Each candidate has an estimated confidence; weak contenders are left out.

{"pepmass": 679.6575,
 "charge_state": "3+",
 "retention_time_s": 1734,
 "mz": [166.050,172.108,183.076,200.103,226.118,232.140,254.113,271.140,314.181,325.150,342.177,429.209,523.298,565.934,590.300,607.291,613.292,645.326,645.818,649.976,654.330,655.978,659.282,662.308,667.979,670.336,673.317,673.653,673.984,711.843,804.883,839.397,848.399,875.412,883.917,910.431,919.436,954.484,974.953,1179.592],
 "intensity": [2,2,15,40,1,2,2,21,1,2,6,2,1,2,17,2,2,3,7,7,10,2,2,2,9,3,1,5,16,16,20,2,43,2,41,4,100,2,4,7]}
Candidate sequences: {"AQAASWDQPQGC[+57.0215]LTYKGR": 0.99}
Formula: C87H133N27O28S; Calculated monoisotopic mass: 2035.9534 Da; Matched intensity: 93%; Bonds covered: 11 of 17; Precursor neutral mass: 2035.951 Da
Marked peaks: {"y16^2": 919.436, "y14^2": 848.399, "y15^2": 883.917, "b2": 200.103, "b3": 271.140, "y13^2": 804.883, "y10^2": 590.300, "y12^2": 711.843, "prec-NH3^3": 673.984, "b2-NH3": 183.076, "y11^2": 654.330, "y11-NH3^2": 645.818, "y10": 1179.592, "b4": 342.177, "prec-H2O^3": 673.653, "y16-H2O^2": 910.431, "y17-NH3^2": 974.953, "y11-H2O^2": 645.326, "y17^3": 655.978, "b5": 429.209, "b4-NH3": 325.150, "y2": 232.140, "y8": 954.484, "y16^3": 613.292, "a2": 172.108, "b3-NH3": 254.113, "y15-NH3^2": 875.412, "y14-H2O^2": 839.397, "a4": 314.181, "y4": 523.298, "int(QP)": 226.118}

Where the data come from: Recorded for this sample: run type: standard. Fragmentation = HCD. No biological sample was used; the peptides were synthesised.